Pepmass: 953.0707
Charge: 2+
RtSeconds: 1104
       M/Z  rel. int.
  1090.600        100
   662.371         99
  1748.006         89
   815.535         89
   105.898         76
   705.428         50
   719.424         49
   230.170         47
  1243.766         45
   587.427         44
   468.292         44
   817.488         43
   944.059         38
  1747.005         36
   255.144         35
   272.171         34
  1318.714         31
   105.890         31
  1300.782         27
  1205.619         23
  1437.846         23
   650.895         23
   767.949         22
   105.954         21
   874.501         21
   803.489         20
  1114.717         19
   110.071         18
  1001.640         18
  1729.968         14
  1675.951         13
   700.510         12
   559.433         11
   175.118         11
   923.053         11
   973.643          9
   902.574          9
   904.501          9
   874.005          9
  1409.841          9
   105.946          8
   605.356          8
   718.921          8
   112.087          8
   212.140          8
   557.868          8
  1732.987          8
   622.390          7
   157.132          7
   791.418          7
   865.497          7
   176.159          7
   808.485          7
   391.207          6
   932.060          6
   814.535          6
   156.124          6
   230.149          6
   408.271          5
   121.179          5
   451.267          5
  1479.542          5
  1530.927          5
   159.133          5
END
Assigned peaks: 175.118 [y_1] | 272.171 [y_2] | 468.292 [y_4] | 605.356 [y_5] | 662.371 [y_6] | 791.418 [y_7] | 904.501 [y_8] | 1090.600 [y_10] | 1205.619 [y_11] | 1318.714 [y_12] | 587.427 [b_1] | 700.510 [b_2] | 815.535 [b_3] | 902.574 [b_4] | 1001.640 [b_5] | 1114.717 [b_6] | 557.868 [b_6++] | 1243.766 [b_7] | 622.390 [b_7++] | 1300.782 [b_8] | 650.895 [b_8++] | 1437.846 [b_9] | 719.424 [b_9++] | 767.949 [b_10++] | 817.488 [b_11++] | 255.144 [y_2-NH3] | 451.267 [y_4-NH3] | 808.485 [b_11-H2O++] | 559.433 [a_1] | 973.643 [a_5] | 1409.841 [a_9] | 944.059 [p-H2O++] | 391.207 [GHPV internal] | 110.071 [imm(H)] | 112.087 [imm(R-NH3)] | 230.170 [whole tag]
Peptide candidates:
#1 (tmt)-K(tmt)IDSVLEGHPVPR | 99%
Formula: C80[13C]8H147N21[15N]2O23
Precursor mass error: +1.0 ppm
Bond coverage: 12 of 12
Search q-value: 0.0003
Species: Gallus gallus
Observed mass: 1904.127 Da
Order not shown by the fragments: none

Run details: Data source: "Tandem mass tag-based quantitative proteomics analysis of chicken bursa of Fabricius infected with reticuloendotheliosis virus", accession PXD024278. In terms of species, the sample is from Gallus gallus. Recorded for this sample: strain: specific-pathogen-free chicken; material: bursa of Fabricius; fraction: 5. The digest was prepared with trypsin. MS2 spectra: HCD, acquired on Q Exactive Plus.